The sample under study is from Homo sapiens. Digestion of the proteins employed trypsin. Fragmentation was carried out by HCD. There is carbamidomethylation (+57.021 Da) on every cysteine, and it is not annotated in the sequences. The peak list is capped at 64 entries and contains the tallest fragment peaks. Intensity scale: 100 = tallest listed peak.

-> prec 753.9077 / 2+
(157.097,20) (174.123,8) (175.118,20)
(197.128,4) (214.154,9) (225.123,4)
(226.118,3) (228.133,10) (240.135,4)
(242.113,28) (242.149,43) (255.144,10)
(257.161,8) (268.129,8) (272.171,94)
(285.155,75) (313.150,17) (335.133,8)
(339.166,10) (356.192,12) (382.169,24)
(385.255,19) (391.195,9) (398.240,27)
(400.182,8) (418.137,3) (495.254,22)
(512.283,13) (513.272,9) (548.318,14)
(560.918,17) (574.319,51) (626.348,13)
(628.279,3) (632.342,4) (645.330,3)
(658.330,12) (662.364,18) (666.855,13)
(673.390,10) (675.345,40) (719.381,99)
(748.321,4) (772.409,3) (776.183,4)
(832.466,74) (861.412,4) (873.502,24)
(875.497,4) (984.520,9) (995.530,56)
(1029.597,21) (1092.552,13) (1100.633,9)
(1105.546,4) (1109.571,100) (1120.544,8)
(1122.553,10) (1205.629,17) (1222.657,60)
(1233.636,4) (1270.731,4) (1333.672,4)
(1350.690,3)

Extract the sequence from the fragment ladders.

From precursor m/z 753.9077 and charge 2+, the neutral mass comes to 1505.801 Da.

y series, C-terminal end first, starting from the mass of water plus a proton (19.018):
y1 175.118: +156.100 = R
y2 272.171: +97.053 = P
y3 385.255: +113.084 = L/I
y4 548.318: +163.063 = Y
y5 662.364: +114.046 = N
y6 719.381: +57.017 = G
y7 832.466: +113.085 = L/I
y8 995.530: +163.064 = Y
y9 1109.571: +114.041 = N
y10 1222.657: +113.086 = L/I
From: last y ion; to: whole peptide (MH+); difference: 284.15 = possibly Q + R (order not shown)

The b series goes from the N-terminus, and its starting value is a proton (1.007):
b(n) 157.097: +156.090 = possibly R, or G + V (order not shown)
b(n) 285.155: +128.058 = Q
b(n) 398.240: +113.085 = L/I
b(n) 512.283: +114.043 = N
b(n) 675.345: +163.062 = Y
b(n) 1122.553: +447.208 = an unread stretch
Remaining mass between the last b ion and MH+ - H2O: 366.24 = an unread stretch

That gives [156.090]QLNYLGNYLPR; these steps do not settle the rest. Read L as L or I.

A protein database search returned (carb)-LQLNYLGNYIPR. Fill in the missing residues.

Gap 156.090 -> (carb)-L (156.090)
The peptide's calculated mass is 1505.799 Da.

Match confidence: 99%
Identified fragments: 157.10 [b1], 175.12 [y1], 214.15 [int(QL-28)], 228.13 [int(LN)], 242.15 [int(QL)], 255.14 [y2-17], 257.16 [a2], 268.13 [b2-17], 272.17 [y2], 285.16 [b2], 335.13 [int(GNY)], 356.19 [int(QLN)], 385.26 [y3], 391.20 [int(LNY)], 398.24 [b3], 495.25 [b4-17], 512.28 [b4], 548.32 [y4], 645.33 [y5-17], 662.36 [y5], 675.35 [b5], 719.38 [y6], 832.47 [y7], 995.53 [y8], 1092.55 [y9-17], 1109.57 [y9], 1122.55 [b9], 1205.63 [y10-17], 1222.66 [y10]